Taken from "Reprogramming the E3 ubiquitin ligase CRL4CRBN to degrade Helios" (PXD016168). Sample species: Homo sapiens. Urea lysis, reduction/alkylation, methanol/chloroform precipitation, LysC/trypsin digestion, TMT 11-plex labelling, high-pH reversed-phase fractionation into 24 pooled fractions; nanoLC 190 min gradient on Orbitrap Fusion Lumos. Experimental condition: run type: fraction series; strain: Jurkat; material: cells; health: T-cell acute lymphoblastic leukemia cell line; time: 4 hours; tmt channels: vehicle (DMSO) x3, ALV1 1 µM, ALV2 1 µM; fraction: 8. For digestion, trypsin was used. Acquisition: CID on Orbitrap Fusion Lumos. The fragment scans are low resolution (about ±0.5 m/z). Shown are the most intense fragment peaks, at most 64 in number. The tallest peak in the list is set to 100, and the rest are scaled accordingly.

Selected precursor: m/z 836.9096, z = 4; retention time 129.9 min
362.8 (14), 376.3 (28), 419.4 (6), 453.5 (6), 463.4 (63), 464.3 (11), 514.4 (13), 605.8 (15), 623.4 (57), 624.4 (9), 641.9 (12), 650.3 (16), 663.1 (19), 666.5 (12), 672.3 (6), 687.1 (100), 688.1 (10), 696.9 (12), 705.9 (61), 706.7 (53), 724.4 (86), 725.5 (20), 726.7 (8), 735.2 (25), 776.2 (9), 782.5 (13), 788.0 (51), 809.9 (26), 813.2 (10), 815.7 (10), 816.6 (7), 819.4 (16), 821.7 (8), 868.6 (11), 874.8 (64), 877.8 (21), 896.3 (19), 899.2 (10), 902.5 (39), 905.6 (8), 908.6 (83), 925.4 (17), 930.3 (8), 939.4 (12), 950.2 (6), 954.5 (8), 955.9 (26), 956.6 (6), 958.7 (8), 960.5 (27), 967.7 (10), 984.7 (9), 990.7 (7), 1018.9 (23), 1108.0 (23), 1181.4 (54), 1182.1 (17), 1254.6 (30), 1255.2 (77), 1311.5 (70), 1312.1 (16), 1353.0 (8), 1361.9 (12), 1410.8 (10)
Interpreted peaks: y4 (724.4) | b23++ (1311.5) | y2 (463.4) | y3 (623.4) | b21++ (1181.4) | b22++ (1254.6) | y1 (376.3) | b13++ (735.2) | b16++ (877.8) | y4 iso1 (725.5) | b11++ (663.1) | y5-H2O (819.4) | b10++ (605.8) | y4++ (362.8) | y14++ (939.4) | y2 iso1 (464.3) | b16-H2O++ (868.6) | y15++ (967.7) | y24++ (1410.8) | y6 (984.7) | y3 iso1 (624.4) | b7 (905.6) | b18-H2O++ (954.5) | y15-H2O++ (958.7) | b7++ (453.5) | y5++ (419.4)
Best hit: [+229.1629]-HSAPGLLSM[+15.9949]ANSGPSTN[+0.9840]GC[+57.0215]QFFITC[+57.0215]SK[+229.1629]
Probability correct: 60%
Runners-up: [+229.1629]-HSAPGLLSM[+15.9949]AN[+0.9840]SGPSTNGC[+57.0215]QFFITC[+57.0215]SK[+229.1629], probability 35%
Same sequence; the site is what is uncertain.
From protein: Peptidyl-prolyl cis-trans isomerase H (PPIH, O43447) | Protein positions: 104-130 | Precursor neutral mass: 3343.609 Da